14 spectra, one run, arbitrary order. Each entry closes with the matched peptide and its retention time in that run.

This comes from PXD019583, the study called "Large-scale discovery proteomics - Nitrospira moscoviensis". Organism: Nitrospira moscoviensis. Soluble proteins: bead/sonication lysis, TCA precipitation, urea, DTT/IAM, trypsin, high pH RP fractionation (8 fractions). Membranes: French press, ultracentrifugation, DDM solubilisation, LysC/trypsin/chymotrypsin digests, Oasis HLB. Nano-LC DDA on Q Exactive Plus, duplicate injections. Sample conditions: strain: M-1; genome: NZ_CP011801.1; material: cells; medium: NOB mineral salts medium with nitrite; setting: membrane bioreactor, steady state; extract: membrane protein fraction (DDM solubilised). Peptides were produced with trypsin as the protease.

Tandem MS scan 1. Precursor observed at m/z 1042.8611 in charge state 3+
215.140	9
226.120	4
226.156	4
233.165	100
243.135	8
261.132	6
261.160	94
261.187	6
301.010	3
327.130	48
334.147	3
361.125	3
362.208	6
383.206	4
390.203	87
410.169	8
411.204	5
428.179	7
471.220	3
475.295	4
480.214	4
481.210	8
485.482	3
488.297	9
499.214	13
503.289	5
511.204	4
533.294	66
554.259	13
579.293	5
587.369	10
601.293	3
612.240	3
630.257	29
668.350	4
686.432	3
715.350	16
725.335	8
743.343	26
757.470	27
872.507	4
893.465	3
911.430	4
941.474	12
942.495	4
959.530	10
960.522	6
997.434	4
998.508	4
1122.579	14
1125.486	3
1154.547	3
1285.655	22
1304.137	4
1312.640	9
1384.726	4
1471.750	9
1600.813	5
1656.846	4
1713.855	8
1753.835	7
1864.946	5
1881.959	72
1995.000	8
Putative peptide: FIEIPGGDTAMLPAGGGASVYYSDAVVARGGK (confident)
Labelled peaks: 233.165 [a2+], 261.160 [b2+], 390.203 [b3+], 1881.959 [y20+], 327.130 [internal-PGGD], 757.470 [y8+], 1285.655 [y12+], 1122.579 [y11+], 499.214 [internal-PGGDTA], 941.474 [y20++], 959.530 [y10+], 587.369 [y6+], 1471.750 [y14+], 488.297 [y5+], 215.140 [internal-IE-CO], 1312.640 [y28++], 243.135 [internal-IE], 1995.000 [y21+], 1713.855 [y18+], 428.179 [internal-PGGDT], 362.208 [a3+], 1864.946 [y20-NH3+], 503.289 [b4+], 475.295 [a4+], 872.507 [y9+], 1384.726 [y13+], 1656.846 [y17+], 942.495 [y10-NH3+], 1304.137 [y28-NH3++], 226.120 [internal-PAG], 686.432 [y7+]
tR = 34.2 min

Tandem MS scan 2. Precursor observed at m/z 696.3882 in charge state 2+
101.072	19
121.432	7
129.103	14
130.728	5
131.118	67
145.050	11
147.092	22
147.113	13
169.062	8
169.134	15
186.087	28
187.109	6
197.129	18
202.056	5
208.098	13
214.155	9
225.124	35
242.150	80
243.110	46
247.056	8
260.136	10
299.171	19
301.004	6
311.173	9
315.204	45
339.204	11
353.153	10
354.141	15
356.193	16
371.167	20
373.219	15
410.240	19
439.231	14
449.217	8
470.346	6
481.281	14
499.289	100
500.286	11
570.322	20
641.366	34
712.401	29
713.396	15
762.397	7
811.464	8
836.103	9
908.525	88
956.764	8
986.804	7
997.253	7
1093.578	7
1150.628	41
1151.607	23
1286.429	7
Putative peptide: IQGGQPVAAAPSPAK (confident)
Labelled peaks: 499.289 [y5+], 908.525 [y10+], 242.150 [b2+], 243.110 [internal-QGG], 315.204 [y3+], 1150.628 [y13+], 225.124 [b2-NH3+], 641.366 [y7+], 712.401 [y8+], 186.087 [internal-QG], 570.322 [y6+], 371.167 [internal-QGGQ], 299.171 [b3+], 101.072 [imm(Q)], 410.240 [internal-PVAAA], 197.129 [internal-PV], 356.193 [b4+], 169.134 [internal-PV-CO], 481.281 [y5-H2O+], 129.103 [y1-H2O+], 147.113 [y1+], 339.204 [internal-PVAA], 214.155 [a2+], 311.173 [internal-AAAP], 811.464 [y9+]
tR = 12.3 min

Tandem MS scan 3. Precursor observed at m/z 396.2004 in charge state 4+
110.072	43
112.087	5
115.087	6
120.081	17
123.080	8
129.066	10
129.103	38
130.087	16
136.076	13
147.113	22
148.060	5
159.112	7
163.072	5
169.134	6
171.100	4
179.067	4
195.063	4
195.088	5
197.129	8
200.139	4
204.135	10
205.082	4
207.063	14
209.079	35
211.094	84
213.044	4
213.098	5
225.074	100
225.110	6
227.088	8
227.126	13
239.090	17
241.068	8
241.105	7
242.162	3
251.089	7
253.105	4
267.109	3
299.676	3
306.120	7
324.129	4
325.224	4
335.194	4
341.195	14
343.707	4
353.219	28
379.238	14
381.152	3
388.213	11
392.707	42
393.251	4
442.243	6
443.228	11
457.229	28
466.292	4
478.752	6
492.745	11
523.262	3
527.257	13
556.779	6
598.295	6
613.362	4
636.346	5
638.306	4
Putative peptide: RGLDRADEAAGEHGK (confident)
Labelled peaks: 110.072 [imm(H)], 392.707 [b7++], 129.103 [y1-H2O+], 457.229 [b8++], 147.113 [y1+], 130.087 [y1-NH3+], 341.195 [y3+], 527.257 [y5+], 492.745 [b9++], 204.135 [y2+], 306.120 [internal-GEH-H2O], 442.243 [b4+], 598.295 [y6+], 556.779 [b11++], 112.087 [imm(R-NH3)], 171.100 [y3++], 324.129 [internal-GEH], 335.194 [b6++], 299.676 [b5++], 381.152 [internal-GEHG]
tR = 6.1 min

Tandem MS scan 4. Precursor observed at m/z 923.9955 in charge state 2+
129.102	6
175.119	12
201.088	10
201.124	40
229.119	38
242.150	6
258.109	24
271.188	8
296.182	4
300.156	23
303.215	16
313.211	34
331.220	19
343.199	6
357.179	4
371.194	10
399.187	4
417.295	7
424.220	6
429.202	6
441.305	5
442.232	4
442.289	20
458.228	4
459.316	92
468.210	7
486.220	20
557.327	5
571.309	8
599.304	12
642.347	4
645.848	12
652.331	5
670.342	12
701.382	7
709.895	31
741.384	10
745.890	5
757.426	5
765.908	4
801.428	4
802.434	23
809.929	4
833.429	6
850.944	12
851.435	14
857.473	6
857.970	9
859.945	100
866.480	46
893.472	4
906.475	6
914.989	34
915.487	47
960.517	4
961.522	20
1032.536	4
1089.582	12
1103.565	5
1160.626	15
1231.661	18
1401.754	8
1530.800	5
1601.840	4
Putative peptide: DIAEGLAAQGFTVDRRK (confident)
Labelled peaks: 459.316 [y3+], 915.487 [precursor-NH3++], 866.480 [y16++], 201.124 [a2+], 229.119 [b2+], 914.989 [precursor-H2O++], 313.211 [internal-RR], 709.895 [y13++], 258.109 [internal-AEG], 300.156 [b3+], 442.289 [y3-NH3+], 486.220 [b5+], 961.522 [y8-NH3+], 1231.661 [y11-NH3+], 303.215 [y2+], 1160.626 [y10-NH3+], 851.435 [b9-H2O+], 1089.582 [y9-NH3+], 599.304 [b6+], 670.342 [b7+], 850.944 [b16++], 741.384 [b8+], 371.194 [internal-IAEG], 201.088 [internal-AE], 857.970 [y16-NH3++], 1401.754 [y13-NH3+], 571.309 [a6+], 468.210 [b5-H2O+], 701.382 [y13-NH3++], 857.473 [y16-H2O++], 429.202 [b4+], 129.102 [y1-H2O+], 242.150 [internal-GLA], 757.426 [y6-NH3+], 441.305 [y3-H2O+], 1530.800 [y14-NH3+], 652.331 [b7-H2O+], 458.228 [a5+], 642.347 [a7+], 801.428 [y15-NH3++], 1601.840 [y15-NH3+], 765.908 [y14-NH3++]
tR = 22.4 min

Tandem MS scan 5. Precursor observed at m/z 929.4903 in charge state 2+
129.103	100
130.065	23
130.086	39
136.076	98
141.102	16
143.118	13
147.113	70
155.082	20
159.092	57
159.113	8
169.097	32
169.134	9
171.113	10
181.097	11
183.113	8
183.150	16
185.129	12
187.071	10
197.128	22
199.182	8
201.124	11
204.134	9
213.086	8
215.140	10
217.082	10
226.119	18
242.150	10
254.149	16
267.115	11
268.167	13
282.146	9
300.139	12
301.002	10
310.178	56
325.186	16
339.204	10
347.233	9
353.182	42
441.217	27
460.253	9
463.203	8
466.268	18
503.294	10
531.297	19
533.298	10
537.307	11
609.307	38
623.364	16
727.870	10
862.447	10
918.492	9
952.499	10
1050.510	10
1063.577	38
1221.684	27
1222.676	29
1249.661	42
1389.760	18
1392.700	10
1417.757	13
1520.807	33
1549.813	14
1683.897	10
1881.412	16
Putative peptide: [Gln->pyro-Glu]-QGLALALREQWPAMYK (confident)
Labelled peaks: 129.103 [y1-H2O+], 136.076 [imm(Y)], 147.113 [y1+], 159.092 [imm(W)], 310.178 [y2+], 353.182 [b4+], 1249.661 [b11+], 130.086 [y1-NH3+], 609.307 [y5+], 1063.577 [b10+], 169.097 [internal-PA], 441.217 [y3+], 1389.760 [a13+], 466.268 [b5+], 325.186 [a4+], 254.149 [a3+], 141.102 [internal-PA-CO], 1417.757 [b13+], 143.118 [internal-GL-CO], 185.129 [internal-LA], 300.139 [internal-PAM], 537.307 [b6+], 242.150 [internal-GLA], 171.113 [internal-GL], 1392.700 [y11+], 918.492 [b9-NH3+], 282.146 [b3+], 463.203 [internal-PAMY]
tR = 36.9 min

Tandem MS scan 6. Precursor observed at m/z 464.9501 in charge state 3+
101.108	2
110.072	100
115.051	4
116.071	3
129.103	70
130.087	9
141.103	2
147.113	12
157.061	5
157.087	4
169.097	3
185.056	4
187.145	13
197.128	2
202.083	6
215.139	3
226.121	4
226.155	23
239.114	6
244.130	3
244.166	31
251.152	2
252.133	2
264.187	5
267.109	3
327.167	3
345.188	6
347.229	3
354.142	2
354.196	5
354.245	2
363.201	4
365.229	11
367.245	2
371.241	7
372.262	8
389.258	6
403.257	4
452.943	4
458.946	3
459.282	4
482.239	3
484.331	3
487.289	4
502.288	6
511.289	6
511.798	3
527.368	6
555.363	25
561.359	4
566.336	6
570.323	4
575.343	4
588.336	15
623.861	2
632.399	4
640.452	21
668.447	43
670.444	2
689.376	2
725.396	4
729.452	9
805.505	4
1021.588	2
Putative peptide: TLRLALHTDKPK (confident)
Labelled peaks: 110.072 [imm(H)], 129.103 [y1-H2O+], 668.447 [b6+], 244.166 [y2+], 555.363 [b5+], 226.155 [y2-H2O+], 640.452 [a6+], 588.336 [y5+], 187.145 [a2+], 147.113 [y1+], 130.087 [y1-NH3+], 372.262 [y3+], 371.241 [b3+], 527.368 [a5+], 566.336 [b10-H2O++], 511.289 [b9++], 502.288 [b9-H2O++], 239.114 [internal-HT], 354.196 [y6-H2O++], 403.257 [b7++], 459.282 [precursor-H2O+++ isotope], 487.289 [y4+], 363.201 [y6++], 575.343 [b10++], 725.396 [y6+], 570.323 [y5-H2O+], 805.505 [b7+], 244.130 [internal-DK], 458.946 [precursor-H2O+++], 482.239 [internal-HTDK], 215.139 [b2+], 1021.588 [b9+], 101.108 [imm(K)], 251.152 [internal-LH], 354.142 [internal-HTD], 197.128 [b2-H2O+]
tR = 10.2 min

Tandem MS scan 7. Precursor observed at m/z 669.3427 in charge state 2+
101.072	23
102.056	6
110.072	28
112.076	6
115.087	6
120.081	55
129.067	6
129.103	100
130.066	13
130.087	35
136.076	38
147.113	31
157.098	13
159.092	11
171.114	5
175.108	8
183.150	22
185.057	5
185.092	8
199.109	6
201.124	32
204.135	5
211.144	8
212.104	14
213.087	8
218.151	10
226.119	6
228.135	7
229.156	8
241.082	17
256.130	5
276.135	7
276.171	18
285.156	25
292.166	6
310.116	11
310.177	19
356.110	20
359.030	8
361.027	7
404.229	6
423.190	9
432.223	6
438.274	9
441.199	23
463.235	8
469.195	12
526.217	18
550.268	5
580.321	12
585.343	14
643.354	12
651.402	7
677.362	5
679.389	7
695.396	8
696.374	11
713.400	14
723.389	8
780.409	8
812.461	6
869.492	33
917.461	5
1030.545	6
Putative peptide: [Gln->pyro-Glu]-QEDIGVQFKYK (confident)
Labelled peaks: 129.103 [y1-H2O+], 120.081 [imm(F)], 136.076 [imm(Y)], 130.087 [y1-NH3+], 869.492 [y7+], 147.113 [y1+], 285.156 [internal-GVQ], 101.072 [imm(Q)], 441.199 [a4+], 356.110 [b3+], 310.177 [y2+], 526.217 [b5+], 241.082 [b2+], 585.343 [y4+], 713.400 [y5+], 469.195 [b4+], 696.374 [y5-NH3+], 438.274 [y3+], 213.087 [a2+], 102.056 [imm(E)], 812.461 [y6+], 404.229 [internal-QFK], 292.166 [y2-H2O+], 432.223 [internal-GVQF]
tR = 24.1 min

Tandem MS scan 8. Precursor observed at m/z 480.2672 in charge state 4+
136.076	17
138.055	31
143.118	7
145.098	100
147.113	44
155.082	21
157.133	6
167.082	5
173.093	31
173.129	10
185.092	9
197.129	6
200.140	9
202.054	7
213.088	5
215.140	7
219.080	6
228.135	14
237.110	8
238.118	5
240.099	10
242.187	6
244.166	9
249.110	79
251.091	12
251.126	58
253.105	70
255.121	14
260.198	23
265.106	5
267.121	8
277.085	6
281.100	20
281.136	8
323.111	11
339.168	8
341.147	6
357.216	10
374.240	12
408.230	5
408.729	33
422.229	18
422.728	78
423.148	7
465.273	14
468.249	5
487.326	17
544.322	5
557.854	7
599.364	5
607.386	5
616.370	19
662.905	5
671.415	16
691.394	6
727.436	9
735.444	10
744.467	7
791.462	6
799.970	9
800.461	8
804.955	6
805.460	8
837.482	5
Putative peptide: TAM[Oxidation]EQQVRTLKELNLK (confident)
Labelled peaks: 145.098 [a2+], 147.113 [y1+], 173.093 [b2+], 260.198 [y2+], 155.082 [b2-H2O+], 616.370 [y5+], 487.326 [y4+], 671.415 [y11++], 374.240 [y3+], 735.444 [y12++], 357.216 [y3-NH3+], 727.436 [y6-NH3+], 799.970 [y13++], 244.166 [y4++], 744.467 [y6+], 557.854 [y9++], 791.462 [y13-NH3++], 242.187 [y2-H2O+], 607.386 [y10++], 662.905 [y11-NH3++]
tR = 17.3 min

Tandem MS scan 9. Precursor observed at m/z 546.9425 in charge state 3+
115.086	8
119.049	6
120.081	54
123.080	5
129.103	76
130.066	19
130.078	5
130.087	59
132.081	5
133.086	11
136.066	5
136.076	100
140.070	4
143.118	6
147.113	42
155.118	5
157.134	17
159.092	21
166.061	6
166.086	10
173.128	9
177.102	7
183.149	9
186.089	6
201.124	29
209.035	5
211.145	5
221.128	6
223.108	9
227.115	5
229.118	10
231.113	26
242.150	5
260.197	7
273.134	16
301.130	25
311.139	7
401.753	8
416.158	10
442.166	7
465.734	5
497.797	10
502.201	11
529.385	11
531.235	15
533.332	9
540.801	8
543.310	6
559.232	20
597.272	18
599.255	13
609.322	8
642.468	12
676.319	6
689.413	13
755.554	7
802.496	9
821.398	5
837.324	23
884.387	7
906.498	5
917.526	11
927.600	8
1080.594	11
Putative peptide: [Gln->pyro-Glu]-QFYHYDISRWLK (confident)
Labelled peaks: 136.076 [imm(Y)], 129.103 [y1-H2O+], 130.087 [y1-NH3+], 120.081 [imm(F)], 147.113 [y1+], 201.124 [internal-IS], 231.113 [a2+], 301.130 [internal-YH], 837.324 [b6+], 159.092 [imm(W)], 559.232 [b4+], 597.272 [b9++], 273.134 [internal-YH-CO], 531.235 [a4+], 689.413 [y5+], 1080.594 [y8+], 917.526 [y7+], 229.118 [internal-DI], 416.158 [internal-HYD], 173.128 [internal-IS-CO], 802.496 [y6+], 609.322 [y9++], 540.801 [y8++], 401.753 [y6++], 260.197 [y2+], 311.139 [internal-FY], 543.310 [internal-ISRW]
tR = 34.5 min

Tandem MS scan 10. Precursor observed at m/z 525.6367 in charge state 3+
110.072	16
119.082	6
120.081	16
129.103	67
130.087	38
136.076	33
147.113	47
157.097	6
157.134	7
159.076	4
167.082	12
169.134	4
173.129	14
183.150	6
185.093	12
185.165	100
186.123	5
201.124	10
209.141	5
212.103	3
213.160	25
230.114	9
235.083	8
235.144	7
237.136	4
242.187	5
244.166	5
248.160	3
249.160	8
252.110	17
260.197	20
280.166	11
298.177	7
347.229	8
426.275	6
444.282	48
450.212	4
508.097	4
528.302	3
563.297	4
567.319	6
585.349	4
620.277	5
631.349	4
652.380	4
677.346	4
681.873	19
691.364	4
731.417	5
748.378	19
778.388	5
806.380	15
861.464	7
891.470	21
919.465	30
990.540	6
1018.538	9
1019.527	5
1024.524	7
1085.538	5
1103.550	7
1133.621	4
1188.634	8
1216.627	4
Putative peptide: IVTQADRSFIPSLK (confident)
Labelled peaks: 185.165 [a2+], 129.103 [y1-H2O+], 444.282 [y4+], 147.113 [y1+], 130.087 [y1-NH3+], 213.160 [b2+], 260.197 [y2+], 681.873 [y12++], 120.081 [imm(F)], 173.129 [internal-VT-CO], 185.093 [internal-PS], 167.082 [internal-PS-H2O], 280.166 [internal-IPS-H2O], 201.124 [internal-VT], 230.114 [internal-TQ], 1018.538 [b9+], 347.229 [y3+], 298.177 [internal-IPS], 990.540 [a9+], 426.275 [y4-H2O+], 567.319 [y10++], 157.097 [internal-PS-CO], 242.187 [y2-H2O+], 631.349 [y11++], 212.103 [internal-TQ-H2O]
tR = 22.8 min

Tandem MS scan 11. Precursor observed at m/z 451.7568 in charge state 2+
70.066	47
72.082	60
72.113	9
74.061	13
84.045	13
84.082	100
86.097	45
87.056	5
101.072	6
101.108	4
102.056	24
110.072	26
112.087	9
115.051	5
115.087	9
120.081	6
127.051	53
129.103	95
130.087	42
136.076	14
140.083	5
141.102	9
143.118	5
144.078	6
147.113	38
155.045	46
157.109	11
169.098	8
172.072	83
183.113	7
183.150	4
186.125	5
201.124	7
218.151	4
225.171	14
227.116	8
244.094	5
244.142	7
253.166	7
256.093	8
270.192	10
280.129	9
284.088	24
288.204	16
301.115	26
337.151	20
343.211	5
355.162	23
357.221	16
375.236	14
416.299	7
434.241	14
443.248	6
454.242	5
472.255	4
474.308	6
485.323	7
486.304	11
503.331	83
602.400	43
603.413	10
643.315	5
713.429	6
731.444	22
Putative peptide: GNEVSRIK (confident)
Labelled peaks: 84.082 [imm(K-NH3)], 129.103 [y1-H2O+], 172.072 [b2+], 503.331 [y4+], 72.082 [imm(V)], 155.045 [b2-NH3+], 86.097 [imm(L/I)], 602.400 [y5+], 130.087 [y1-NH3+], 147.113 [y1+], 301.115 [b3+], 102.056 [imm(E)], 284.088 [b3-NH3+], 731.444 [y6+], 357.221 [y6-H2O++], 84.045 [imm(E-H2O)], 486.304 [y4-NH3+], 270.192 [internal-RI], 112.087 [imm(R-NH3)], 244.142 [internal-SR], 416.299 [y3+], 485.323 [y4-H2O+], 144.078 [a2+], 713.429 [y6-H2O+], 443.248 [precursor-NH3++], 343.211 [internal-VSR], 244.094 [internal-NE], 643.315 [b6+], 87.056 [imm(N)], 472.255 [internal-EVSR], 101.108 [imm(K)]
tR = 3.6 min

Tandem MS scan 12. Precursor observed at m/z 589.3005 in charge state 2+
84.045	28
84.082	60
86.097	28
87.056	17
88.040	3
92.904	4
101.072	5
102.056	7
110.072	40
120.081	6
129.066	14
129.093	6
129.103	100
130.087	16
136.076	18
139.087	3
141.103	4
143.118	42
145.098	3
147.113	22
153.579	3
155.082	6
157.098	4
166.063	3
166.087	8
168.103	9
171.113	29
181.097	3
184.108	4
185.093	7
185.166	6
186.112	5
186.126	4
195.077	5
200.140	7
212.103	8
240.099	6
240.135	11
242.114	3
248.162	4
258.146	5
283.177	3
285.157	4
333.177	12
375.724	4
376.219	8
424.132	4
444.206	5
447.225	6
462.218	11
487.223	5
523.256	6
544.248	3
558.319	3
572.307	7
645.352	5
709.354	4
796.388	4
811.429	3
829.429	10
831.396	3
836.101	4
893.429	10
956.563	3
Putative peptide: AVNPSSVM[Oxidation]GATK (confident)
Labelled peaks: 129.103 [y1-H2O+], 84.082 [imm(K-NH3)], 143.118 [a2+], 171.113 [b2+], 147.113 [y1+], 87.056 [imm(N)], 130.087 [y1-NH3+], 893.429 [y9+], 376.219 [y4+], 447.225 [y9++], 523.256 [y5+], 796.388 [y8+], 285.157 [b3+], 709.354 [y7+], 248.162 [y2+]
tR = 10.2 min

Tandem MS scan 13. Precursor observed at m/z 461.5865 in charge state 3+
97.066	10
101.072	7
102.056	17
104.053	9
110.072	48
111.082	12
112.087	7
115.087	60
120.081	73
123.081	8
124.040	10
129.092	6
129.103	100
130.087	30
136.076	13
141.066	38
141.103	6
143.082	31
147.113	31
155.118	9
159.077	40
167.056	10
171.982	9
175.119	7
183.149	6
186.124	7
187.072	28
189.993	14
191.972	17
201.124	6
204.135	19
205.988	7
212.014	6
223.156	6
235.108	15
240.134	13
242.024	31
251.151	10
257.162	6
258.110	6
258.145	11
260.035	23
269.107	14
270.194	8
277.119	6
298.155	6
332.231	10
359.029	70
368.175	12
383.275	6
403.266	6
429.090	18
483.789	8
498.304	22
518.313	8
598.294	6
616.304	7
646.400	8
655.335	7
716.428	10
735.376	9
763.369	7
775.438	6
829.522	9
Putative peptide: GEVMHLAELKQK (confident)
Labelled peaks: 129.103 [y1-H2O+], 110.072 [imm(H)], 159.077 [a2+], 147.113 [y1+], 130.087 [y1-NH3+], 187.072 [b2+], 102.056 [imm(E)], 368.175 [internal-VMH], 258.145 [a3+], 716.428 [y6+], 829.522 [y7+], 104.053 [imm(M)], 483.789 [y8++], 101.072 [imm(Q)], 403.266 [y3+], 257.162 [y2-H2O+]
tR = 13.6 min

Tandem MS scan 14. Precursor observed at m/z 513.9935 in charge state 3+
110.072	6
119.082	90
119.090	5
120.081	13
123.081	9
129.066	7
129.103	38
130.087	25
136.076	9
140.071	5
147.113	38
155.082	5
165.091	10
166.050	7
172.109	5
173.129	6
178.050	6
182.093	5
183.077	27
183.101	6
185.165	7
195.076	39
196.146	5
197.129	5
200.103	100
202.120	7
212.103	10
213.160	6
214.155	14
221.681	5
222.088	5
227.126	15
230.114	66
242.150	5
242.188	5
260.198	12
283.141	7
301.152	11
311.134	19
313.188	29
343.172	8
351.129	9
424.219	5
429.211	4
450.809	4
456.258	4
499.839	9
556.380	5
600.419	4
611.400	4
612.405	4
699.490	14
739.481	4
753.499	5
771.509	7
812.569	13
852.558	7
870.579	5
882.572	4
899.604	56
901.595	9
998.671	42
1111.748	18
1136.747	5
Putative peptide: TQAQIVSIVRALLK (confident)
Labelled peaks: 230.114 [b2+], 899.604 [y8+], 998.671 [y9+], 147.113 [y1+], 129.103 [y1-H2O+], 313.188 [internal-AQI], 130.087 [y1-NH3+], 1111.748 [y10+], 699.490 [y6+], 812.569 [y7+], 260.198 [y2+], 301.152 [b3+], 212.103 [b2-H2O+], 499.839 [y9++], 283.141 [b3-H2O+], 202.120 [a2+], 242.188 [y2-H2O+], 556.380 [y10++], 429.211 [b4+], 882.572 [y8-NH3+], 600.419 [y5+], 611.400 [y11-H2O++]
tR = 36.6 min